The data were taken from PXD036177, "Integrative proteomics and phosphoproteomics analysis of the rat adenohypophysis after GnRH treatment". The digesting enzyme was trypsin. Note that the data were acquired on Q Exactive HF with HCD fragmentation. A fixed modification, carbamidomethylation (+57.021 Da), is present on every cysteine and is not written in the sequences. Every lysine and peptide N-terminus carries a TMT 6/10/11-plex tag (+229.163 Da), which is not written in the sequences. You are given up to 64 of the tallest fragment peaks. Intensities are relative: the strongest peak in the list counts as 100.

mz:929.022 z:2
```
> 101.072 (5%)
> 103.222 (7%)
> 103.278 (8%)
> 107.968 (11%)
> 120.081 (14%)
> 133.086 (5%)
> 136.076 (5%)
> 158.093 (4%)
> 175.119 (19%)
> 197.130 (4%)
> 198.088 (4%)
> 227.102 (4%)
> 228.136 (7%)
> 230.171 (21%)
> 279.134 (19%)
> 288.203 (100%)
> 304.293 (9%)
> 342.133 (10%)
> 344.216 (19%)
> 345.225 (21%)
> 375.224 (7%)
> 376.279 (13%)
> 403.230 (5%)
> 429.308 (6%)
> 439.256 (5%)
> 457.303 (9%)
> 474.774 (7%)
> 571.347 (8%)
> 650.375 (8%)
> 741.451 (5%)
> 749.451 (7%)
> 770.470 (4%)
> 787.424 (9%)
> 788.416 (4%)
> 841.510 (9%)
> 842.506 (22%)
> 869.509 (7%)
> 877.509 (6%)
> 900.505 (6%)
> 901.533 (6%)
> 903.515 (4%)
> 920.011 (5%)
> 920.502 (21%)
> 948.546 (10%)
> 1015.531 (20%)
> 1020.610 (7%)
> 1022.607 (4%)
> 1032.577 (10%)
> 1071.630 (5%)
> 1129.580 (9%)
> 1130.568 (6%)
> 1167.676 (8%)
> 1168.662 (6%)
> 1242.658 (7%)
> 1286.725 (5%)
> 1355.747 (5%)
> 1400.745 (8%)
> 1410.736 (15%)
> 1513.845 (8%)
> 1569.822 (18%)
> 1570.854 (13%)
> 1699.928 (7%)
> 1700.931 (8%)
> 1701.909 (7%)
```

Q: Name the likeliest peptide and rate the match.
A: NLNSEIDNILVN(+0.98)LR (99%)

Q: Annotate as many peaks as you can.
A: 158.093: y1-NH3; 175.119: y1; 228.136: internal LN; 230.171: intact tag; 288.203: y2; 344.216: b1; 403.230: y3; 429.308: a2; 457.303: b2; 571.347: b3; 787.424: b5; 842.506: y7; 900.505: b6; 920.011: prec-H2O^2; 920.502: prec-NH3^2; 1015.531: b7; 1129.580: b8; 1242.658: b9; 1286.725: y11; 1355.747: b10; 1400.745: y12; 1513.845: y13; 1569.822: b12

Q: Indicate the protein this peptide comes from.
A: Trifunctional enzyme subunit alpha, mitochondrial (Hadha, Q64428), residues 647 to 660.

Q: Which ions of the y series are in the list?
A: y1, y2, y3, y7, y11, y12 and y13.